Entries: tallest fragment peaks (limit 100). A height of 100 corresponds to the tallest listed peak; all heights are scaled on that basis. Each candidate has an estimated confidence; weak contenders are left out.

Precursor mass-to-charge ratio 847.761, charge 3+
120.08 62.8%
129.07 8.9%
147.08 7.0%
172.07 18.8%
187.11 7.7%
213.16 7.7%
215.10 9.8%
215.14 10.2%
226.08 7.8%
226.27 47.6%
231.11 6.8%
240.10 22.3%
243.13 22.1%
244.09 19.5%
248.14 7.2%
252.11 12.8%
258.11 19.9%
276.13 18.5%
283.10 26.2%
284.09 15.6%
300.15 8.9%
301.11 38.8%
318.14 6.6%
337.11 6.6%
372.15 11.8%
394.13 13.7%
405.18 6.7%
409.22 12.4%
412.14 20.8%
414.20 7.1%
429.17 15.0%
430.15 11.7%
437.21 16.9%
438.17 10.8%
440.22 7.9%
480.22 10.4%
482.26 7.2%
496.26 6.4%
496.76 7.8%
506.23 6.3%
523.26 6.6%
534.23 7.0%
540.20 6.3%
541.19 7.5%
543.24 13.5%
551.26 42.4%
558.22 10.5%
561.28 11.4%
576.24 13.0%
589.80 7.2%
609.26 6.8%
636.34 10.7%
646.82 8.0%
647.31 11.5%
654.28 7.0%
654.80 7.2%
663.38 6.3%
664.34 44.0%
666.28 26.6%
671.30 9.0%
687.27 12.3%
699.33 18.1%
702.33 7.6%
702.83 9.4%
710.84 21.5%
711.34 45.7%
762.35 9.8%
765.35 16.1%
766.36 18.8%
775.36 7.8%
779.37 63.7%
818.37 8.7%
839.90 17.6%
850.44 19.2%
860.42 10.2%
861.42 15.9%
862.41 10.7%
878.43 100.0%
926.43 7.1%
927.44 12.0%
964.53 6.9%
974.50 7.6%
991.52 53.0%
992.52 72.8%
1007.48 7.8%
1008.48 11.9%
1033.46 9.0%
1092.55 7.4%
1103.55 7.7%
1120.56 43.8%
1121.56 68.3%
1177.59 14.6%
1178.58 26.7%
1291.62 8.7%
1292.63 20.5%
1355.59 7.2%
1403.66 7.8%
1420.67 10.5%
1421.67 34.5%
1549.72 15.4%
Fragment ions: nothing assigned
Candidate sequences: no reliable match
Precursor neutral mass: 2540.261 Da

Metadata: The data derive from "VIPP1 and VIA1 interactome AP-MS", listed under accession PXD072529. Species listed for the study: Synechocystis sp. PCC 6803 and Chlamydomonas reinhardtii. The study identifies interaction partners of the chloroplast protein VIA1 and the thylakoid remodelling factor VIPP1, using FLAG and anti-VIPP1 co-immunoprecipitation with mass spectrometry in Chlamydomonas reinhardtii under standard and high light, in wild type and via1 backgrounds, with bead-only or untagged controls. A FLAG IP of a tagged VIA1 ortholog in Synechocystis sp. PCC 6803 tests conservation. Recorded for this sample: extract: co-immunoprecipitation eluate, in-gel trypsin digest. The peptides come from proteins digested with trypsin. Fragmentation by HCD.